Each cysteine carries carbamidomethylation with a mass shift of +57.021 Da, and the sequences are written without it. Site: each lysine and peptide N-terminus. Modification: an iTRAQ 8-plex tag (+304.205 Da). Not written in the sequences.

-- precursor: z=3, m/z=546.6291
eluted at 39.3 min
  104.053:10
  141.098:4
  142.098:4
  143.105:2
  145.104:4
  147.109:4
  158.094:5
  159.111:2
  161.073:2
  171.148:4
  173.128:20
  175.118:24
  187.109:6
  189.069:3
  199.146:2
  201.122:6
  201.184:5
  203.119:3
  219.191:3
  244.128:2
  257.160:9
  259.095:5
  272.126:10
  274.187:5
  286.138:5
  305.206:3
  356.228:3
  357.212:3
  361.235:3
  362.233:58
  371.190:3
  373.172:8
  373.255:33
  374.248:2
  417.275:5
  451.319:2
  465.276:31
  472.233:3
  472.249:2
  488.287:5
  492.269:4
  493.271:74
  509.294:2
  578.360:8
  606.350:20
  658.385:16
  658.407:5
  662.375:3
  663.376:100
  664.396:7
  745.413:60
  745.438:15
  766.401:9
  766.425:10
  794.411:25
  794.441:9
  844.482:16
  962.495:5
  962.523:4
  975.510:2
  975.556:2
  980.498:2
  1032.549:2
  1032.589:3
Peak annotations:
mz,ion
175.118,y1+ +R
274.187,y2+ +V
373.255,y3+ +V
488.287,y4+ +D
658.385,y6+ +IG
745.413,y7+ +S
844.482,y8+ +V
975.510,y9+ +M
1032.549,y10+ +G
362.233,b1+ +G
493.271,b2+ +M
606.350,b3+ +I
663.376,b4+ +G
794.411,b5+ +M
980.498,b7+ +VS
158.094,y1-NH3+
257.160,y2-NH3+
356.228,y3-NH3+
962.523,b7-H2O+
465.276,a2+
578.360,a3+
766.425,a5+
159.111,internal VS-CO
161.073,internal GM-CO
171.148,internal VV-CO
173.128,internal SI-CO
187.109,internal VS
189.069,internal GM
199.146,internal VV
201.122,internal SI
272.126,internal GDV
286.138,internal IGD
357.212,internal VSIG
371.190,internal GDVV
373.172,internal SIGD
104.053,imm(M)
305.206,intact tag
Rank 1: GMIGMVSIGDVVR (near certain)
Chemical formula: C63[13C]7H124N19[15N]O20S2; Monoisotopic mass: 1636.8947 Da; Precursor error: -17.8 ppm; Explained intensity: 84%; Observed mass: 1636.865 Da; Order not fixed by the main ion series: I8-G9

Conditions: Sample: Arachis hypogaea. Sample details: run type: fraction series; material: shell; extract: high-pH reversed-phase peptide fraction; itraq channels: mixed treatment conditions. Peptides were produced with trypsin as the protease. Data acquired on TripleTOF 5600.